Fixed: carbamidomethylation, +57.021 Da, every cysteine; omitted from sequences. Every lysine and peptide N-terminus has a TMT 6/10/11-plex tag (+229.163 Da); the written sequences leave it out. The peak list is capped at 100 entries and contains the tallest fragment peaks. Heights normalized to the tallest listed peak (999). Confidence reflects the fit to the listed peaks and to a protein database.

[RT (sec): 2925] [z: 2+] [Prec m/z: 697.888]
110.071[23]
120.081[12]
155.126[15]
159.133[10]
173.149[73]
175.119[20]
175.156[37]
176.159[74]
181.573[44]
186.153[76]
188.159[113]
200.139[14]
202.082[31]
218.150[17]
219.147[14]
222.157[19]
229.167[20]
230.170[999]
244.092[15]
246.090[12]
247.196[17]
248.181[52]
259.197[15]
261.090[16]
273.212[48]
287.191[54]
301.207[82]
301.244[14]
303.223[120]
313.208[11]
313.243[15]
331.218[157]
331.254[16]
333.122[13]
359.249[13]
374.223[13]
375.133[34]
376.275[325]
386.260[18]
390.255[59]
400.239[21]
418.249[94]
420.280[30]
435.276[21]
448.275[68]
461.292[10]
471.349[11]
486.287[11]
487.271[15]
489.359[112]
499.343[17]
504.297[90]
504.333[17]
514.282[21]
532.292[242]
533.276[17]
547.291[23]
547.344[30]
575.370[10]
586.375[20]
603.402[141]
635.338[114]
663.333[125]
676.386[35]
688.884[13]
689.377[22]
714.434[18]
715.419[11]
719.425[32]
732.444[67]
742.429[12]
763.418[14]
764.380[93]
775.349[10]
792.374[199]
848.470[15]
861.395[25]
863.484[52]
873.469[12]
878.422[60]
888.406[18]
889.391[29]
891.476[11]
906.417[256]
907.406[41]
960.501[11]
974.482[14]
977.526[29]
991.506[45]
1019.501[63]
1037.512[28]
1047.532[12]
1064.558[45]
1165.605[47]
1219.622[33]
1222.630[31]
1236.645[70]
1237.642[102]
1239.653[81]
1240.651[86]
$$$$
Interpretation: TSNMENIK, probability 99%
Modified residues: only the fixed ones; Chemical formula: C53[13C]8H105N13[15N]2O19S; Matched intensity: 67%; Backbone bonds with an ion: 7 of 7; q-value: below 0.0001; Observed mass: 1393.761 Da; Residues whose order the peaks leave open: none
Peak assignments: int(SN) = 202.082, cleaved tag = 230.170, int(EN) = 244.092, int(NM) = 246.090, int(ME) = 261.090, a(1) = 303.223, b(1) = 331.218, int(SNM) = 333.122, y(1)-NH3 = 359.249, int(NME) = 375.133, y(1) = 376.275, a(2) = 390.255, b(2)-H2O = 400.239, b(2) = 418.249, y(2)-H2O = 471.349, y(2) = 489.359, a(3) = 504.297, b(3)-H2O = 514.282, b(3) = 532.292, y(3)-NH3 = 586.375, y(3) = 603.402, a(4) = 635.338, b(4) = 663.333, precursor-H2O++ = 688.884, precursor-NH3++ = 689.377, y(4)-H2O = 714.434, y(4)-NH3 = 715.419, y(4) = 732.444, a(5) = 764.380, b(5)-NH3 = 775.349, b(5) = 792.374, y(5) = 863.484, a(6) = 878.422, b(6)-H2O = 888.406, b(6)-NH3 = 889.391, b(6) = 906.417, y(6)-NH3 = 960.501, y(6) = 977.526, a(7) = 991.506, b(7) = 1019.501, y(7)-NH3 = 1047.532, y(7) = 1064.558
Likely also present: AFVESQQK, 2+, precursor 697.90. Ions: b(2) = 448.275, y(2) = 504.333, b(3) = 547.344, b(4) = 676.386, y(4) = 719.425, b(5) = 763.418, y(5) = 848.470, b(6) = 891.476

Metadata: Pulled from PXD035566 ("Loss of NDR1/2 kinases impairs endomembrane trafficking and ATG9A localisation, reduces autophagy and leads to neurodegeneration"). The specimen is from Mus musculus. Digest: trypsin. Instrument used: Orbitrap Eclipse. Fragmentation used: HCD.